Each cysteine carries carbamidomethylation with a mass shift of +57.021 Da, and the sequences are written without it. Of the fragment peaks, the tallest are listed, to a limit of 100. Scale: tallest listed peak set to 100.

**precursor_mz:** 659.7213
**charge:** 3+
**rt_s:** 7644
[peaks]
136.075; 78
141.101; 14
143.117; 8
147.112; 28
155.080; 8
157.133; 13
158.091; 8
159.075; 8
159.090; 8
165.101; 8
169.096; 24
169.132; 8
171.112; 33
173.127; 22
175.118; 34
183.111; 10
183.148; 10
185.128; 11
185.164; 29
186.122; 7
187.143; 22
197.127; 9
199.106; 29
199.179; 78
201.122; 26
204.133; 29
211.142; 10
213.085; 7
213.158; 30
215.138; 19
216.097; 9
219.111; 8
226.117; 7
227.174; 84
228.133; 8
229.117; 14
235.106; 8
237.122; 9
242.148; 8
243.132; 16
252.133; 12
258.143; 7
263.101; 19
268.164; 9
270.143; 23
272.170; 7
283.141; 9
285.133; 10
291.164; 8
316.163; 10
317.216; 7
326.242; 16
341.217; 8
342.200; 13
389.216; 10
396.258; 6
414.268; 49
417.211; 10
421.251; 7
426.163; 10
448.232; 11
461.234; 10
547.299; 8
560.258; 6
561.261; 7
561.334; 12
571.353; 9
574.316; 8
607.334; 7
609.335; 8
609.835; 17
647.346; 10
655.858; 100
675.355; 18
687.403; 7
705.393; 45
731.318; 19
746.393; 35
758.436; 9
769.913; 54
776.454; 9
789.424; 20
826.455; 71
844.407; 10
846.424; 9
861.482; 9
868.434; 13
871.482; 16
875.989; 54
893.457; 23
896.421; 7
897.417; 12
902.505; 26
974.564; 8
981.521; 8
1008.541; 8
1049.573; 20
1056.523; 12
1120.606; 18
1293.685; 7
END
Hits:
#1 LLVLEVPGVSENRPSVLR 99%
PTMs: none | Chemical formula: C88H153N25O26 | Monoisotopic mass: 1976.1419 Da | Mass error: +0.1 ppm | Explained intensity: 33% | From protein: RNA helicase (MOV10, A0A671X2L5) | Organism: Sparus aurata | Order not shown by the fragments: G8-E11, N12-R13, P14-L17
Peak identities: y12^2 at 655.858, b2 at 227.174, a2 at 199.179, y15^2 at 826.455, y16^2 at 875.989, y14^2 at 769.913, y13^2 at 705.393, y1 at 175.118, b3 at 326.242, internal VLE at 342.200, y12-NH3^2 at 647.346, y5 at 571.353, y1-NH3 at 158.091, y12-NH3 at 1293.685, y11^2 at 607.334, y7^2 at 421.251
Likely co-fragmented peptide: TPAFLNNFPLGK/2 at m/z 659.86, with y1 at 147.112, b2 at 199.106, y2 at 204.133, b3 at 270.143, y3 at 317.216, y4 at 414.268, b4 at 417.211, y5 at 561.334, y7 at 789.424, y8 at 902.505, y9 at 1049.573, y10 at 1120.606

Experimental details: The sample under study is from Sparus aurata. Conditions of this sample: material: skin mucus; treatment: hypoxia. Proteins were cut into peptides with trypsin. Measurements were performed with Q Exactive as the instrument.